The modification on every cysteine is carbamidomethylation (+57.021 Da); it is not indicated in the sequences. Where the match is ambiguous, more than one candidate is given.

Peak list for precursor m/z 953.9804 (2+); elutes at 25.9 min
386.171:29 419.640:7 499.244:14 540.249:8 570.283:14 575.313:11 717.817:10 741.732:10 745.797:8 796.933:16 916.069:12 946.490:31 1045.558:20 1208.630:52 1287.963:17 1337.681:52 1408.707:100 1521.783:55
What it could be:
#1 NAEALAEYVNKEGGTNVK [90%]
Molecular formula: C81H131N23O30 | Measured neutral mass: 1905.946 Da
Peak identities:
1408.707  y13
1521.783  y14
1337.681  y12
1208.630  y11
946.490  y9
386.171  b4
1045.558  y10
796.933  y15^2
499.244  b5
570.283  b6
575.313  y6

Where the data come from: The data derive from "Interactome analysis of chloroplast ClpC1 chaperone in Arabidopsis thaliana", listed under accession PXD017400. Material from Arabidopsis thaliana was analysed. The proteins were cleaved with trypsin. Acquisition instrument: Q Exactive.